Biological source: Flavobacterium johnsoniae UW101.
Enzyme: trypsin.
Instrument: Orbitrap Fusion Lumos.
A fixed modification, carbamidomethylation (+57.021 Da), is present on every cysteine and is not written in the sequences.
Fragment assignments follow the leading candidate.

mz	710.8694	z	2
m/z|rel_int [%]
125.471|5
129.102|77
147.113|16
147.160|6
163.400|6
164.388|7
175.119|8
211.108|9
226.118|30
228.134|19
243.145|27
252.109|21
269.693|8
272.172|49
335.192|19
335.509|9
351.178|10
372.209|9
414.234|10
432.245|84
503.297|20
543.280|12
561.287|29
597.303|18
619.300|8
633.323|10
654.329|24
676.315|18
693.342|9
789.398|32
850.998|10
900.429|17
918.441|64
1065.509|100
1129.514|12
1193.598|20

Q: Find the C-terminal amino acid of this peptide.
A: Lysine [K].

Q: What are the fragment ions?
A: 129.102: y1-H2O; 147.113: y1; 211.108: b2-NH3; 228.134: b2; 243.145: int NK; 335.192: y3; 414.234: y4-H2O; 432.245: y4; 503.297: b4; 543.280: y5-H2O; 561.287: y5; 597.303: y10^2; 654.329: y11^2; 676.315: y6; 789.398: y7; 900.429: y8-H2O; 918.441: y8; 1065.509: y9; 1193.598: y10

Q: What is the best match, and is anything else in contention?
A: INKFELDEPSTK
Certainty: almost certain, 99%

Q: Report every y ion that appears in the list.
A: y1, y3, y4, y5, y6, y7, y8, y9, y10 and y11.

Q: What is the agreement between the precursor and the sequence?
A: The error is -0.2 ppm relative to the theoretical m/z of 710.8696.

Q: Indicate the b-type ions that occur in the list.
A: b2 and b4.

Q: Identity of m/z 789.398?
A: The annotation at m/z 789.398 is y7, which stands for the last 7 residues (LDEPSTK), charge 1+.